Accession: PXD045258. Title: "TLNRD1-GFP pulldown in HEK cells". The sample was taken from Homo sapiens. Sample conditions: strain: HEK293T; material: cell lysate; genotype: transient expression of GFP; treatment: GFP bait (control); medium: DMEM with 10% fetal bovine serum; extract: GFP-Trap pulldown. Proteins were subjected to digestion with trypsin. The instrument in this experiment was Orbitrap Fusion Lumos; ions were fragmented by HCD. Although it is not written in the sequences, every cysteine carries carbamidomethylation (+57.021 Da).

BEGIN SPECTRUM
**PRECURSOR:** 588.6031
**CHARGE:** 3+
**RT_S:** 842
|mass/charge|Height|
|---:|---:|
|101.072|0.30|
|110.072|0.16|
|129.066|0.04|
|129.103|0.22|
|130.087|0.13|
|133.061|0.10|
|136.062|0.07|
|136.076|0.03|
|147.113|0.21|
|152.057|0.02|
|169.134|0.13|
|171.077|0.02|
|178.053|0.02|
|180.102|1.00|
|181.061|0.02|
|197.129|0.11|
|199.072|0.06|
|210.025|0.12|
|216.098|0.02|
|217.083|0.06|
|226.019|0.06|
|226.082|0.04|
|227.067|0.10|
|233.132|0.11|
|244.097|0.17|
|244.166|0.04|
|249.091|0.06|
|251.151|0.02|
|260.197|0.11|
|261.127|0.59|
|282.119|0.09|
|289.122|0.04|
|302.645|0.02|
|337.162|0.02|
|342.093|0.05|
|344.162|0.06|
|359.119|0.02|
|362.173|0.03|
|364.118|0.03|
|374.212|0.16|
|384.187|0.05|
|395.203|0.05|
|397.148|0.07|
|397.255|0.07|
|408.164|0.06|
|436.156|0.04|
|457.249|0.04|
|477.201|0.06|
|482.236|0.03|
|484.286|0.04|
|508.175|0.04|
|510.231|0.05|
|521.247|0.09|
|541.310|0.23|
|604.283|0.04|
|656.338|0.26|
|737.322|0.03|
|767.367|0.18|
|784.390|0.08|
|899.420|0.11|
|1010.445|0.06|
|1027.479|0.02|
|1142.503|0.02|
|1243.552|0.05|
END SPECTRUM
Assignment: IM(ox)IM(ox)TDQDQDGSHIK, near certain, 99%
Modifications: oxidation on M2 and oxidation on M4 | Calculated mass: 1762.7866 Da | Explained intensity: 65% | Bond coverage: 13 of 14 | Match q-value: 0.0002 | Stretches of unproven order: I1-M2
Ions assigned:
  101.07 imm. Q
  110.07 imm. H
  129.10 y1-H2O
  130.09 y1-NH3
  147.11 y1
  197.13 b2-CH4SO
  199.07 TD-H2O internal
  217.08 TD internal
  233.13 a2
  249.09 M(ox)T internal
  251.15 HI internal
  260.20 y2
  261.13 b2
  282.12 GSH internal
  344.16 IM(ox)T-H2O internal
  359.12 DQD internal
  362.17 IM(ox)T internal
  364.12 M(ox)TD internal
  374.21 b3
  384.19 y7-NH3²⁺
  395.20 GSHI internal
  397.15 DGSH internal
  397.26 y3
  408.16 M(ox)IM(ox) internal
  457.25 b4-CH4SO
  477.20 IM(ox)TD internal
  484.29 y4
  521.25 b4
  541.31 y5
  604.28 b5-H2O
  656.34 y6
  737.32 b6
  767.37 y7-NH3
  784.39 y7
  899.42 y8
  1010.45 y9-NH3
  1027.48 y9
  1142.50 y10
  1243.55 y11